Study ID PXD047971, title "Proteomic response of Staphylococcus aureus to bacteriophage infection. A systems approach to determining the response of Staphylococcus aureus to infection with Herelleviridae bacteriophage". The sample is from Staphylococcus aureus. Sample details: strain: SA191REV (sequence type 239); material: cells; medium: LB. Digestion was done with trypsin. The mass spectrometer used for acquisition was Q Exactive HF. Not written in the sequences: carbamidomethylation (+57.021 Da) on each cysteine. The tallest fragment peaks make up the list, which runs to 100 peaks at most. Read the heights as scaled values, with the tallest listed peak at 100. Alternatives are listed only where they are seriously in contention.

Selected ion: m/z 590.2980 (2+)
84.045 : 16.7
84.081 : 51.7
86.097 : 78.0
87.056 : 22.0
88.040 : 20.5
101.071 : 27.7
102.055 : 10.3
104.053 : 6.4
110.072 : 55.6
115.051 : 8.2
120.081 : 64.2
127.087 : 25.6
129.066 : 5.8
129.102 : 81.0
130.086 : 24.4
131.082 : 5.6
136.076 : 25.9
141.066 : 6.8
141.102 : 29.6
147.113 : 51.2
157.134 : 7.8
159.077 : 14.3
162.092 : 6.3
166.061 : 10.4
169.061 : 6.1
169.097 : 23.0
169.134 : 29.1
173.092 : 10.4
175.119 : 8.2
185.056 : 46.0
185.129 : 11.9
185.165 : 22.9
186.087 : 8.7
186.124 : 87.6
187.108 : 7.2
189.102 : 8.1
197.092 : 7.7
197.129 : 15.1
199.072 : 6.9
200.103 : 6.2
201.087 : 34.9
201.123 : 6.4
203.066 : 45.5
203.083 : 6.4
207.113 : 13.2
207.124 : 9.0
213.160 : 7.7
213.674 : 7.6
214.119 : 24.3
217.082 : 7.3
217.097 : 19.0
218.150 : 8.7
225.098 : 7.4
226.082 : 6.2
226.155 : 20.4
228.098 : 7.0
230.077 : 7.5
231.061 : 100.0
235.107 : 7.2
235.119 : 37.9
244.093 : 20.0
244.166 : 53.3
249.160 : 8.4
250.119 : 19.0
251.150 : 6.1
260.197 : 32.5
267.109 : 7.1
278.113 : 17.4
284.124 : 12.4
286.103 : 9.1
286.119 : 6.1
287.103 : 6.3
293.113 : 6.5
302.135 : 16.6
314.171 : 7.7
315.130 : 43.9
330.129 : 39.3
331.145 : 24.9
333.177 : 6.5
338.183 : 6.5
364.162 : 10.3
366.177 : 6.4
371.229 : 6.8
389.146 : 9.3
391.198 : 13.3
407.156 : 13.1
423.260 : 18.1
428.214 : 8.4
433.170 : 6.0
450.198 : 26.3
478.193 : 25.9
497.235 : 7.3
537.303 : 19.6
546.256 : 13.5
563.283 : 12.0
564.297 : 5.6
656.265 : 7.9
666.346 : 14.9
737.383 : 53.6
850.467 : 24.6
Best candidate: DDVIAENYLK
Certainty: secure, 99%
Next best: none close
Mods: none
Chemical formula: C52H82N12O19
Monoisotopic mass: 1178.5819 Da
Share of listed intensity explained: 43%
Precursor neutral mass: 1178.581 Da
Residues whose order the peaks leave open: none
Annotated peaks: 147.113 -> y1; 260.197 -> y2; 423.260 -> y3; 537.303 -> y4; 666.346 -> y5; 737.383 -> y6; 850.467 -> y7; 231.061 -> b2; 330.129 -> b3; 129.102 -> y1-H2O; 130.086 -> y1-NH3; 88.040 -> a1; 203.066 -> a2; 302.135 -> a3; 314.171 -> int IAE; 315.130 -> int AEN; 389.146 -> int ENY-H2O; 391.198 -> int NYL; 407.156 -> int ENY; 428.214 -> int IAEN; 478.193 -> int AENY; 84.045 -> imm. E-H2O; 84.081 -> imm. K-NH3; 86.097 -> imm. L/I; 87.056 -> imm. N; 102.055 -> imm. E; 136.076 -> imm. Y